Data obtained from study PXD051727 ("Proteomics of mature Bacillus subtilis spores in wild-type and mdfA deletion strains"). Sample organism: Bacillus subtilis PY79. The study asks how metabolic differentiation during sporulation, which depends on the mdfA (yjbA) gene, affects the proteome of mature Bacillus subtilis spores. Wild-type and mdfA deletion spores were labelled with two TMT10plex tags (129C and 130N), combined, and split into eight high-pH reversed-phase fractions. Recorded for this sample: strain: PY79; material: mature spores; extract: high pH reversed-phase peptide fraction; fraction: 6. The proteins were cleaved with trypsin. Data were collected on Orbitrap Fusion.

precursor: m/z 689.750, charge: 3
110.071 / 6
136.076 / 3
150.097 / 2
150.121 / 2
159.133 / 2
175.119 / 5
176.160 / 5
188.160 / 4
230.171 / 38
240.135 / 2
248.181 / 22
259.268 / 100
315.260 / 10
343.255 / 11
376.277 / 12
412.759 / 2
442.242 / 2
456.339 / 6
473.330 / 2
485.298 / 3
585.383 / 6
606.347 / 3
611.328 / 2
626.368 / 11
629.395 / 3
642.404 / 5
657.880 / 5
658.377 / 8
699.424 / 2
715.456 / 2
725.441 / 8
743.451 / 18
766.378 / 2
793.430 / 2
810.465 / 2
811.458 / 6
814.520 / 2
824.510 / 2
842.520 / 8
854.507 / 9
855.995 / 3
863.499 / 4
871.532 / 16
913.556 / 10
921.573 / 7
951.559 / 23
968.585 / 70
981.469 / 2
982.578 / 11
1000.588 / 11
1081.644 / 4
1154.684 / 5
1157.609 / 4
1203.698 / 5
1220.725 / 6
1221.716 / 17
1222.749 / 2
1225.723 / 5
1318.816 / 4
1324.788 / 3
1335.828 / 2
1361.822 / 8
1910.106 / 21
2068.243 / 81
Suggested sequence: [+229.1629]-ILEGTVASVPPQGGRK[+229.1629] (99%)
Formula: C86[13C]8H161N23[15N]2O26
Share of listed intensity explained: 45%
Bond coverage: 11 of 15
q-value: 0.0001
Protein: ATP-dependent Clp protease ATP-binding subunit ClpX (clpX, P50866)
Protein positions: 211-226
Taxon: Bacillus subtilis
Measured neutral mass: 2066.228 Da
Order not fixed by the main ion series: P11-R15
Annotation: 968.585 = y7+, 230.171 = tag ion, 951.559 = y7-NH3+, 743.451 = b5+, 871.532 = y6+, 376.277 = y1+, 1000.588 = b8+, 343.255 = b1+, 982.578 = b8-H2O+, 913.556 = b7+, 315.260 = a1+, 854.507 = y6-NH3+, 842.520 = b6+, 725.441 = b5-H2O+, 585.383 = b3+, 456.339 = b2+, 1225.723 = y10+, 642.404 = b4+, 1154.684 = y9+, 1081.644 = b9-H2O+, 629.395 = y4-NH3+, 1324.788 = y11+, 824.510 = b6-H2O+, 814.520 = a6+, 715.456 = a5+